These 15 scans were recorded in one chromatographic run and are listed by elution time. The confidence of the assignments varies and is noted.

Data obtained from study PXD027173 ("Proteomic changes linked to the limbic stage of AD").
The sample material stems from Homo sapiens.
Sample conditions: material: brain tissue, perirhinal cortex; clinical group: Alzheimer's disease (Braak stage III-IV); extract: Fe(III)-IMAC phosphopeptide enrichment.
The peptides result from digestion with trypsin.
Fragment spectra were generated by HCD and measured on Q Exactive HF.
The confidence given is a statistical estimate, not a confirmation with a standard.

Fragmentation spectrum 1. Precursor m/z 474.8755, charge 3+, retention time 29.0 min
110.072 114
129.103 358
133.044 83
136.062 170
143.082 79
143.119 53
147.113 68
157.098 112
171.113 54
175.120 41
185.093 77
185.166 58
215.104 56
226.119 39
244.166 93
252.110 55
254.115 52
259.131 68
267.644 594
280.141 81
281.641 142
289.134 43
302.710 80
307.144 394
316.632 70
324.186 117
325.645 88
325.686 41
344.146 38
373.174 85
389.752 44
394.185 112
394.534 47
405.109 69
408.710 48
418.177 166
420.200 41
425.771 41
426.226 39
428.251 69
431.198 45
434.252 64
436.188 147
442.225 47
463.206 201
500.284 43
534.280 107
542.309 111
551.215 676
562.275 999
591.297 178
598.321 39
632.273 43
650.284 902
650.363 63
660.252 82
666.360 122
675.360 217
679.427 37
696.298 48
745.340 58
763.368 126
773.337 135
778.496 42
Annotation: [(147.113, "y1"), (307.144, "y2"), (436.188, "y3"), (551.215, "y4"), (650.284, "y5"), (325.645, "y5++"), (763.368, "y6"), (143.082, "b2"), (280.141, "b3"), (394.185, "b4"), (660.252, "b6"), (773.337, "b7"), (129.103, "y1-H2O"), (289.134, "y2-H2O"), (418.177, "y3-H2O"), (632.273, "y5-H2O"), (463.206, "b5-H3PO4"), (562.275, "b6-H3PO4"), (281.641, "b6-H3PO4++"), (675.360, "b7-H3PO4"), (745.340, "a7"), (215.104, "int(VD)"), (252.110, "int(HN)"), (344.146, "int(VDE)"), (405.109, "int(DEC[Carbamidomethyl])"), (110.072, "imm. H"), (133.044, "imm. C(cam)")]
Possible identities:
  AAHNS[Phospho]VIVDEC[Carbamidomethyl]K, 99%

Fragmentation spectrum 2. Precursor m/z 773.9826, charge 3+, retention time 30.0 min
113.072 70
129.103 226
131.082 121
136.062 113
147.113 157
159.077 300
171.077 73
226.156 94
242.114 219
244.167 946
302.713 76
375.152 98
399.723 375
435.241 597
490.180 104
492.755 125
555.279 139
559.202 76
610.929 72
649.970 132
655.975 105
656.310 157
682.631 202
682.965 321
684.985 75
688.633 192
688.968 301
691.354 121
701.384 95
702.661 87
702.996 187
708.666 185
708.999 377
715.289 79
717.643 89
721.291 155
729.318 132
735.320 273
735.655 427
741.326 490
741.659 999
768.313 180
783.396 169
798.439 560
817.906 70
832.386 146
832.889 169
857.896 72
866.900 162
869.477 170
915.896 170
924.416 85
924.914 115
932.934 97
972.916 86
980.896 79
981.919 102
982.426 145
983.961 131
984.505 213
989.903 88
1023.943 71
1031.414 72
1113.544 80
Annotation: [(147.113, "y1"), (244.167, "y2"), (701.384, "y6"), (798.439, "y7"), (399.723, "y7++"), (869.477, "y8"), (435.241, "y8++"), (984.505, "y9"), (492.755, "y9++"), (1113.544, "y10"), (832.386, "y15++"), (721.291, "y19+++"), (159.077, "b2"), (375.152, "b4"), (490.180, "b5"), (129.103, "y1-H2O"), (226.156, "y2-H2O"), (691.354, "y13-H3PO4++"), (783.396, "y15-H3PO4++"), (866.900, "y16-H3PO4++"), (924.416, "y17-H3PO4++"), (981.919, "y18-H3PO4++"), (242.114, "b3-H2O"), (559.202, "b6-H3PO4"), (989.903, "b19-H3PO4++"), (131.082, "a2"), (741.326, "p-H3PO4+++"), (768.313, "p-NH3+++"), (555.279, "int(PAKEE)"), (741.659, "p-H3PO4+++ M+1"), (832.889, "y15++ M+1"), (924.914, "y17-H3PO4++ M+1"), (982.426, "y18-H3PO4++ M+1")]
Possible identities:
  ASTDN[Deamidated]S[Phospho]PSS[Phospho]KAEDAPAKEEPK, 90%

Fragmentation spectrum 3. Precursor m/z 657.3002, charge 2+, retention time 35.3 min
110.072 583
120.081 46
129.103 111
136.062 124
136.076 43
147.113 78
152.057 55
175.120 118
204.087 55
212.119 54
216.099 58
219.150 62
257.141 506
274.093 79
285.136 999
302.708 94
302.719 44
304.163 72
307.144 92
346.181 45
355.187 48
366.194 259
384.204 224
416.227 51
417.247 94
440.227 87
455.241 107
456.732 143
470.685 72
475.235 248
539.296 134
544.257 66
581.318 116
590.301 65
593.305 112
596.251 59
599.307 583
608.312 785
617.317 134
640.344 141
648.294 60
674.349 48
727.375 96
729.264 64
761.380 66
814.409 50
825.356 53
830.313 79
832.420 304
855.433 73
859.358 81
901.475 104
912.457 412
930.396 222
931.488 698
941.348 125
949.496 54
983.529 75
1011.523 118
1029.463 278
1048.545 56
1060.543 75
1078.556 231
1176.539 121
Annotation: [(175.120, "y1"), (304.163, "y2"), (417.247, "y3"), (859.358, "y7"), (930.396, "y8"), (1029.463, "y9"), (1176.539, "y10"), (285.136, "b2"), (384.204, "b3"), (455.241, "b4"), (674.349, "y6-H3PO4"), (761.380, "y7-H3PO4"), (832.420, "y8-H3PO4"), (931.488, "y9-H3PO4"), (1078.556, "y10-H3PO4"), (366.194, "b3-H2O"), (912.457, "b9-H3PO4"), (456.732, "b9-H3PO4++"), (257.141, "a2"), (608.312, "p-H3PO4++"), (648.294, "p-H2O++"), (110.072, "imm. H"), (120.081, "imm. F")]
Possible identities:
  HFVASSS[Phospho]TIER, 35%
  HFVASS[Phospho]STIER, 30%
  HFVASSST[Phospho]IER, 25%
  HFVAS[Phospho]SSTIER, 5%
The doubt is over which residue is modified.

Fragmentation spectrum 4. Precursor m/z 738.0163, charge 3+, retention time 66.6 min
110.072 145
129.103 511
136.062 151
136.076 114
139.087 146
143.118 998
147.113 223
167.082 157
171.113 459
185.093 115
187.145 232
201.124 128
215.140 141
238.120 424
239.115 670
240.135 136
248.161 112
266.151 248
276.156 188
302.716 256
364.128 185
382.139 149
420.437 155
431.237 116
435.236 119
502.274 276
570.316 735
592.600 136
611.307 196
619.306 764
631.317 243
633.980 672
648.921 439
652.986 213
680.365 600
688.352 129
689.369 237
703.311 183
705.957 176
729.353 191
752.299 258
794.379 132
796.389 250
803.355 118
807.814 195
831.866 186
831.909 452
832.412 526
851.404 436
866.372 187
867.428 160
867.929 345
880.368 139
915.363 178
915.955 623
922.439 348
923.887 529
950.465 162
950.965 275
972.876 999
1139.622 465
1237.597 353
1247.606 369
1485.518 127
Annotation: [(431.237, "y4"), (502.274, "y5"), (631.317, "y6"), (794.379, "y7"), (851.404, "y8"), (922.439, "y9"), (1247.606, "y12"), (688.352, "y13++"), (796.389, "y15++"), (831.909, "y16++"), (867.428, "y17++"), (915.955, "y18++"), (215.140, "b2"), (382.139, "b3"), (950.465, "y19-H3PO4++"), (364.128, "b3-H2O"), (187.145, "a2"), (240.135, "int(PAA)"), (136.076, "imm. Y"), (832.412, "y16++ M+1"), (950.965, "y19-H3PO4++ M+1")]
Possible identities:
  LTS[Phospho]PAASEKPDLAGYEAQGAR, 99%

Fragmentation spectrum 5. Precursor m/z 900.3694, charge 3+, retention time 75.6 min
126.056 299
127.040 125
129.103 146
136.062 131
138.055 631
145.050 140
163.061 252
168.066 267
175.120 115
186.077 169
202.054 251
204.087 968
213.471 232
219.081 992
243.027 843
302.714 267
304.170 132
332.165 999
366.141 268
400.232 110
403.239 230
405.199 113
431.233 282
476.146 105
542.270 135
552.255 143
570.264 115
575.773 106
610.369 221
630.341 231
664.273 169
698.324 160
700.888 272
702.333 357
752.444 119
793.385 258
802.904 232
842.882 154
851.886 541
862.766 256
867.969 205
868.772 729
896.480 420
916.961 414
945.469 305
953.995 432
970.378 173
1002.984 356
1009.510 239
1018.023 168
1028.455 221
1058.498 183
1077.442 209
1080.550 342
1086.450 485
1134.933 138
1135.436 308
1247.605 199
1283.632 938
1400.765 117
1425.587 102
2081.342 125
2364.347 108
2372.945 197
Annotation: [(405.199, "y3"), (702.333, "y6"), (970.378, "y8"), (664.273, "y11++"), (1134.933, "y19++"), (219.081, "b2"), (332.165, "b3"), (431.233, "b4"), (129.103, "y1-H2O"), (304.170, "a3"), (403.239, "a4"), (1135.436, "y19++ M+1")]
Possible identities:
  AM[Oxidation]IVPSS[Phospho]PSKT[Phospho]PEEVS[Phospho]TPAEEEK, 25%
  AM[Oxidation]IVPSS[Phospho]PSKT[Phospho]PEEVST[Phospho]PAEEEK, 10%
  AM[Oxidation]IVPS[Phospho]S[Phospho]PSKTPEEVS[Phospho]TPAEEEK, 10%
  AM[Oxidation]IVPS[Phospho]SPSKT[Phospho]PEEVS[Phospho]TPAEEEK, 10%
  something unlisted, 45%
The doubt is over which residue is modified.

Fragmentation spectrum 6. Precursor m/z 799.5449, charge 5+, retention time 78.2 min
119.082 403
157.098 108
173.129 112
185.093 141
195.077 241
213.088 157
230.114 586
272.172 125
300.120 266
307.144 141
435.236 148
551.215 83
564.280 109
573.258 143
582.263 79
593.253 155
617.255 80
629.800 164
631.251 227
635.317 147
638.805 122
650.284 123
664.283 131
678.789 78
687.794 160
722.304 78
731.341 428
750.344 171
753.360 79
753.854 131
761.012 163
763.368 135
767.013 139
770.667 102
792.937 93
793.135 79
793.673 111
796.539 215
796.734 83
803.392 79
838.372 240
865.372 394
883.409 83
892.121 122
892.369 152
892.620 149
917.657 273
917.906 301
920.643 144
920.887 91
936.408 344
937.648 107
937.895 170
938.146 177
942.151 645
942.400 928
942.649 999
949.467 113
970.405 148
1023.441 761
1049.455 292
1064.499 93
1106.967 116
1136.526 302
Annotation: [(307.144, "y2"), (551.215, "y4"), (650.284, "y5"), (763.368, "y6"), (949.467, "y8"), (1064.499, "y9"), (753.854, "y13++"), (803.392, "y14++"), (883.409, "y15++"), (230.114, "b2"), (213.088, "b2-NH3"), (300.120, "b3-NH3")]
Possible identities:
  TQSIY[Phospho]DDMKNHRESNSNQC[Carbamidomethyl]VYAAHN[Deamidated]SVIVDEC[Carbamidomethyl]K, 85%
  something unlisted, 15%

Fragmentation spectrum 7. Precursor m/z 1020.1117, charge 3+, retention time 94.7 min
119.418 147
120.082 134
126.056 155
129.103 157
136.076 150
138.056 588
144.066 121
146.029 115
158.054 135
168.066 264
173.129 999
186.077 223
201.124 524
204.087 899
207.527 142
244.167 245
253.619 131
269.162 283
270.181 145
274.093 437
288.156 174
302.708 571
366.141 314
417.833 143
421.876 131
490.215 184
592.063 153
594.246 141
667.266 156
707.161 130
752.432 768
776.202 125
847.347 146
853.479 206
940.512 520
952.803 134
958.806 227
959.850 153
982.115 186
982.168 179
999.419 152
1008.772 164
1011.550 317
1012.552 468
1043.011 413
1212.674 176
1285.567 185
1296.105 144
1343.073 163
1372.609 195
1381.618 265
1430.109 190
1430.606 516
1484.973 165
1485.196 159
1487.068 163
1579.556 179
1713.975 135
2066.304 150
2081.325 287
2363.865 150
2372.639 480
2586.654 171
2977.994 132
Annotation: [(269.162, "y2"), (752.432, "y7"), (853.479, "y8"), (940.512, "y9"), (1011.550, "y10"), (201.124, "b2"), (288.156, "b3"), (490.215, "b5"), (173.129, "a2")]
Possible identities:
  TVSSDGC[Carbamidomethyl]ST[Phospho]PSREEGGC[Carbamidomethyl]SLASTPATTLHL, 40%
  TVSSDGC[Carbamidomethyl]S[Phospho]TPSREEGGC[Carbamidomethyl]SLASTPATTLHL, 20%
  TVSSDGC[Carbamidomethyl]STPS[Phospho]REEGGC[Carbamidomethyl]SLASTPATTLHL, 15%
  TVSSDGC[Carbamidomethyl]STPSREEGGC[Carbamidomethyl]S[Phospho]LASTPATTLHL, 15%
The doubt is over which residue is modified.

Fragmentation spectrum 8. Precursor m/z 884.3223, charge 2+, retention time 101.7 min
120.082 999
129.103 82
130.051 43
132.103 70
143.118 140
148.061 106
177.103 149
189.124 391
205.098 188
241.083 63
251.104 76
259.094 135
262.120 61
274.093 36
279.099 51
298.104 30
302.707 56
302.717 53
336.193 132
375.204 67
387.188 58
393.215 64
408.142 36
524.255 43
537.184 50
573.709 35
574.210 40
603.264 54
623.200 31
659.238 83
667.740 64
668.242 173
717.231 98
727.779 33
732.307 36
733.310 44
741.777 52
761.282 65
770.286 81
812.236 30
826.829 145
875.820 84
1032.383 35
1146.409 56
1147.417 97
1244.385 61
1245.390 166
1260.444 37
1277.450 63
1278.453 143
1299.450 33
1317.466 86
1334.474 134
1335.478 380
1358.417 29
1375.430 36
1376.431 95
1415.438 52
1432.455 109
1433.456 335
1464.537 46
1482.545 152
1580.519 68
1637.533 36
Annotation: [(132.103, "y1"), (189.124, "y2"), (336.193, "y3"), (393.215, "y4"), (524.255, "y5"), (387.188, "b3"), (603.264, "b5"), (732.307, "b6"), (1244.385, "b10"), (1375.430, "b11"), (1432.455, "b12"), (375.204, "y4-H2O"), (1146.409, "b10-H3PO4"), (573.709, "b10-H3PO4++"), (1277.450, "b11-H3PO4"), (1334.474, "b12-H3PO4"), (667.740, "b12-H3PO4++"), (262.120, "int(GFG)"), (120.082, "imm. F"), (574.210, "b10-H3PO4++ M+1")]
Possible identities:
  KEESEES[Phospho]DDDMGFGL, 99%

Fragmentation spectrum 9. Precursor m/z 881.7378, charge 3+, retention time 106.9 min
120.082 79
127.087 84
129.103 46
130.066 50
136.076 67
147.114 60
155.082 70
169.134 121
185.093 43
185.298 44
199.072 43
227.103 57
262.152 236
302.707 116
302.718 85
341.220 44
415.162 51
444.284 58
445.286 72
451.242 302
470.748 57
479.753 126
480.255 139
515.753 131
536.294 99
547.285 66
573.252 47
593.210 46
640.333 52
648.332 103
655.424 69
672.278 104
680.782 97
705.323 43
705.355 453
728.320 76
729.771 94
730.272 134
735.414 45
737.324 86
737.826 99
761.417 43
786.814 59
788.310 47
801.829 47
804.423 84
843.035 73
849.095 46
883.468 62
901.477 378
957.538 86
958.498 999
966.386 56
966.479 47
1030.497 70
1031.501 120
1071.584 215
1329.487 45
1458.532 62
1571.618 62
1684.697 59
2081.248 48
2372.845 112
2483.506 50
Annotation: [(262.152, "y2"), (547.285, "y5"), (648.332, "y6"), (705.355, "y7"), (804.423, "y8"), (901.477, "y9"), (451.242, "y9++"), (958.498, "y10"), (479.753, "y10++"), (1071.584, "y11"), (536.294, "y11++"), (1329.487, "b11"), (1458.532, "b12"), (729.771, "b12++"), (1571.618, "b13"), (1684.697, "b14"), (883.468, "y9-H2O"), (470.748, "y10-H2O++"), (199.072, "b2-H2O"), (788.310, "b7-H3PO4"), (680.782, "b12-H3PO4++"), (737.324, "b13-H3PO4++"), (127.087, "int(GP-CO)"), (155.082, "int(GP)"), (227.103, "int(PE)"), (120.082, "imm. F"), (480.255, "y10++ M+1"), (730.272, "b12++ M+1"), (737.826, "b13-H3PO4++ M+1")]
Possible identities:
  ESFS[Phospho]PEEKEEGELIGPVGTGLDSR isolated at M+1, 80%
  ES[Phospho]FSPEEKEEGELIGPVGTGLDSR isolated at M+1, 10%
The doubt is over which residue is modified.

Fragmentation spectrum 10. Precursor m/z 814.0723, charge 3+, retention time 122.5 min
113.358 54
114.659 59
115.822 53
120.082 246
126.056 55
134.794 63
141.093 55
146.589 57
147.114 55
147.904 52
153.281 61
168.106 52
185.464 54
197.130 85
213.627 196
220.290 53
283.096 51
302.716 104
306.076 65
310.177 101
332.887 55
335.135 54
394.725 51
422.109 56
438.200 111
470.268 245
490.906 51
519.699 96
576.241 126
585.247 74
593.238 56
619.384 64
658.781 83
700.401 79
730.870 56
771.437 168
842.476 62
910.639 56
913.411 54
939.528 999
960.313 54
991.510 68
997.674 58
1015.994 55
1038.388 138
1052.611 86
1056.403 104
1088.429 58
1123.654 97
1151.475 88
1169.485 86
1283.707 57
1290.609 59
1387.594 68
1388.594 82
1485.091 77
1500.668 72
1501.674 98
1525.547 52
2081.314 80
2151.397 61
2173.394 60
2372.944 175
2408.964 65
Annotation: [(700.401, "y6"), (771.437, "y7"), (842.476, "y8"), (939.528, "y9"), (470.268, "y9++"), (1052.611, "y10"), (1123.654, "y11"), (1056.403, "b10"), (1169.485, "b11"), (585.247, "b11++"), (658.781, "b12++"), (1387.594, "b13"), (1500.668, "b14"), (1038.388, "b10-H2O"), (519.699, "b10-H2O++"), (1151.475, "b11-H2O"), (576.241, "b11-H2O++"), (197.130, "int(PV)"), (120.082, "imm. F"), (1388.594, "b13 M+1"), (1501.674, "b14 M+1")]
Possible identities:
  RGSSGS[Phospho]VDETLFALPAASEPVIR isolated at M+1, 30%
  RGSS[Phospho]GSVDETLFALPAASEPVIR isolated at M+1, 30%
  RGS[Phospho]SGSVDETLFALPAASEPVIR isolated at M+1, 25%
The doubt is over which residue is modified.

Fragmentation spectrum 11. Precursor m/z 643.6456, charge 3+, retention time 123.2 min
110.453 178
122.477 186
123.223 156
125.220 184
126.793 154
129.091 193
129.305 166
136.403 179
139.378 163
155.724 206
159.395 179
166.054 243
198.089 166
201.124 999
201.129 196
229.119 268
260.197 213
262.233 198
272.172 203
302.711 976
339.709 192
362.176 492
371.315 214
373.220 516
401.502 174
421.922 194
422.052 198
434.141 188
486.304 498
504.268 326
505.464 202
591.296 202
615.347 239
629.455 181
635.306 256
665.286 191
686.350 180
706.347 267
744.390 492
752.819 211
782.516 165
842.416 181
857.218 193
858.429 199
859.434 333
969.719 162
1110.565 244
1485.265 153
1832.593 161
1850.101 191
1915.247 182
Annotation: [(272.172, "y2"), (373.220, "y3"), (486.304, "y4"), (615.347, "y5"), (744.390, "y6"), (858.429, "y7"), (201.124, "b2"), (686.350, "b6-NH3"), (859.434, "b8-H3PO4")]
Possible identities:
  ISQNFLS[Phospho]SINEEITPR isolated at M+1, 65%
  ISQNFLSS[Phospho]INEEITPR isolated at M+1, 30%
The doubt is over which residue is modified.

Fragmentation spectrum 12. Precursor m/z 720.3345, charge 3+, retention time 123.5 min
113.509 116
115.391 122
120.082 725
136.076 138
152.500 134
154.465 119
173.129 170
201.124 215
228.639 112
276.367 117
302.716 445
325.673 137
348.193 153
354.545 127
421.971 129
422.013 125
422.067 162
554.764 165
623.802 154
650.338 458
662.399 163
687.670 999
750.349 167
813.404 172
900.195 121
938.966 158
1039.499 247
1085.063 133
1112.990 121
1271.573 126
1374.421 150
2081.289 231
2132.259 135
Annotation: [(650.338, "y6"), (325.673, "y6++"), (813.404, "y7"), (1039.499, "y9"), (201.124, "b2"), (348.193, "b3"), (554.764, "y10-H3PO4++"), (1271.573, "y11-H3PO4"), (750.349, "y13-H3PO4++"), (173.129, "a2"), (687.670, "p-H3PO4+++"), (120.082, "imm. F"), (136.076, "imm. Y")]
Possible identities:
  SLFLTDLYS[Phospho]PEYPGPSHR, 90%

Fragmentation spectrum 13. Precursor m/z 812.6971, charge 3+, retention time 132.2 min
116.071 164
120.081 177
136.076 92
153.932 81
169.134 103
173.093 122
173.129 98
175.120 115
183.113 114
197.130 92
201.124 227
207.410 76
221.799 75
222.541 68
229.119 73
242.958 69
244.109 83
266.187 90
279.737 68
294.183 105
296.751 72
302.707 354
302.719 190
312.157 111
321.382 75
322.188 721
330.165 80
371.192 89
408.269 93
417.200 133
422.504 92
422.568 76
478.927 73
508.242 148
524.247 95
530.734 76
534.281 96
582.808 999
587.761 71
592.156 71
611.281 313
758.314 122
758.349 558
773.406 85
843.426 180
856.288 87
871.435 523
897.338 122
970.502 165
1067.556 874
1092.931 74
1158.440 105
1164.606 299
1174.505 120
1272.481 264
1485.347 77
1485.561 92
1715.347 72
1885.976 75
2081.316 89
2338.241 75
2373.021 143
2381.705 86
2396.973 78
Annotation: [(175.120, "y1"), (322.188, "y2"), (524.247, "y4"), (611.281, "y5"), (758.349, "y6"), (871.435, "y7"), (970.502, "y8"), (1067.556, "y9"), (534.281, "y9++"), (1164.606, "y10"), (582.808, "y10++"), (201.124, "b2"), (330.165, "b3"), (417.200, "b4"), (1158.440, "b11"), (1272.481, "b12"), (183.113, "b2-H2O"), (312.157, "b3-H2O"), (897.338, "b8-H2O"), (1174.505, "b12-H3PO4"), (173.129, "a2"), (169.134, "int(PV-CO)"), (197.130, "int(PV)"), (294.183, "int(PPV)"), (120.081, "imm. F")]
Possible identities:
  VTESPS[Phospho]FSAGDNPPVLFSSDFR, 65%
  VTESPSFS[Phospho]AGDNPPVLFSSDFR, 25%
  VTES[Phospho]PSFSAGDNPPVLFSSDFR, 5%
The doubt is over which residue is modified.

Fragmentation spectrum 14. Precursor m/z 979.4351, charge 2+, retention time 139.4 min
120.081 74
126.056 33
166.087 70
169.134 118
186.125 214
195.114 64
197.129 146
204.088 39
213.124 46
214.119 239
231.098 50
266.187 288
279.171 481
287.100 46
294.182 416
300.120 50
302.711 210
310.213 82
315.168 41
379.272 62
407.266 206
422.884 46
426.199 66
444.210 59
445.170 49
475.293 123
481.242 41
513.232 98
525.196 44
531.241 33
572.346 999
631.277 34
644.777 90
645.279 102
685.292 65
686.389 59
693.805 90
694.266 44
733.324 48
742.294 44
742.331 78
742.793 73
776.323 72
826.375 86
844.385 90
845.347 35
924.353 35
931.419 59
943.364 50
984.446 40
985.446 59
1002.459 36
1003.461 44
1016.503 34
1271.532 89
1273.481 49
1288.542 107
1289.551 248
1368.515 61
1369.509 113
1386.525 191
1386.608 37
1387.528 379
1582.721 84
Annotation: [(166.087, "y1"), (279.171, "y2"), (475.293, "y4"), (572.346, "y5"), (686.389, "y6"), (1016.503, "y10"), (214.119, "b2"), (315.168, "b3"), (444.210, "b4"), (531.241, "b5"), (1386.525, "b13"), (426.199, "b4-H2O"), (513.232, "b5-H2O"), (844.385, "b8-H3PO4"), (924.353, "b8-H2O"), (931.419, "b9-H3PO4"), (1002.459, "b10-H3PO4"), (1288.542, "b13-H3PO4"), (1368.515, "b13-H2O"), (1369.509, "b13-NH3"), (186.125, "a2"), (169.134, "int(PV-CO)"), (195.114, "int(PP)"), (197.129, "int(PV)"), (231.098, "int(TE)"), (287.100, "int(GDN)"), (294.182, "int(PPV)"), (310.213, "int(PVL)"), (407.266, "int(PPVL)"), (120.081, "imm. F"), (1003.461, "b10-H3PO4 M+1")]
Possible identities:
  NVTESPS[Phospho]FSAGDNPPVLF, 65%
  NVTES[Phospho]PSFSAGDNPPVLF, 30%
The doubt is over which residue is modified.

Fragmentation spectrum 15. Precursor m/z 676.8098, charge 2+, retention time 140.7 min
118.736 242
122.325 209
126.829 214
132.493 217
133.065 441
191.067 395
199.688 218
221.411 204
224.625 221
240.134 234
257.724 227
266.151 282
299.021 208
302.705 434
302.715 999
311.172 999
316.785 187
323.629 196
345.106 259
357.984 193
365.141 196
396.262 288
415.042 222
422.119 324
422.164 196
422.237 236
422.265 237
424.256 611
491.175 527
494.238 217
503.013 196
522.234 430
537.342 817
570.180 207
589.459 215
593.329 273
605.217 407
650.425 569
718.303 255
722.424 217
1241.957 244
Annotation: [(191.067, "y2"), (491.175, "y5"), (605.217, "y6"), (718.303, "y7"), (522.234, "b5"), (345.106, "y4-H2O"), (240.134, "b3-H3PO4"), (311.172, "b4-H3PO4"), (424.256, "b5-H3PO4"), (537.342, "b6-H3PO4"), (650.425, "b7-H3PO4"), (494.238, "a5")]
Possible identities:
  GIS[Phospho]ALLLNQGDGD, 99%